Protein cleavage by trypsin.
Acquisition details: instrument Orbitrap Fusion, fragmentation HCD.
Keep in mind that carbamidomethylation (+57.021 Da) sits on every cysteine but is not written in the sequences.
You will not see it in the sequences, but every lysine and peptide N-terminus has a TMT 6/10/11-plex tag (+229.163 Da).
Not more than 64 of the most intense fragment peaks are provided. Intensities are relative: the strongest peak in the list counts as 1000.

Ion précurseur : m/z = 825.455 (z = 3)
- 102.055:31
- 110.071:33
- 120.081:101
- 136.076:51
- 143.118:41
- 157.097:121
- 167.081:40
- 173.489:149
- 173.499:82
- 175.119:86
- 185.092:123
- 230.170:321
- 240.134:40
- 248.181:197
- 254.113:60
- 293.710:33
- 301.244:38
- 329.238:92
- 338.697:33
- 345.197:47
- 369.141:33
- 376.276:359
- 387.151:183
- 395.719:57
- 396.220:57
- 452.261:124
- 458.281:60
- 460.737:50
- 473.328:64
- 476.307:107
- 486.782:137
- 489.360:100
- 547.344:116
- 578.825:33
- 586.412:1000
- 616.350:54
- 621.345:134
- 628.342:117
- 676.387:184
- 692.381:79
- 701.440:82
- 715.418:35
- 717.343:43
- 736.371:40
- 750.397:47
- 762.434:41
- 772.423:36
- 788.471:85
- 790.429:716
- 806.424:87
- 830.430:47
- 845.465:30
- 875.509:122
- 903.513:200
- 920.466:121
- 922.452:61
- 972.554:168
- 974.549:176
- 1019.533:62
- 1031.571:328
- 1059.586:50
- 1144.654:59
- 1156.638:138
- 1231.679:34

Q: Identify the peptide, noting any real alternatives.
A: VFAENLAGLSSPSPSSDPIK
Probability: 99%

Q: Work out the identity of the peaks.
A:
y1	376.276
y2	489.360
y3	586.412
y3^2	293.710
y4	701.440
y5	788.471
y6	875.509
y7	972.554
y7^2	486.782
y8	1059.586
y9	1156.638
y9^2	578.825
b1	329.238
b2	476.307
b3	547.344
b4	676.387
b5	790.429
b6	903.513
b7	974.549
b8	1031.571
b9	1144.654
b10	1231.679
b5-H2O	772.423
a1	301.244
a5	762.434
int(SP-CO)	157.097
int(SP-H2O)	167.081
int(SP)	185.092
int(PSSD)	387.151
immonium E	102.055
immonium F	120.081
tag ion	230.170

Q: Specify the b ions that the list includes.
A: b1, b2, b3, b4, b5, b6, b7, b8, b9 and b10.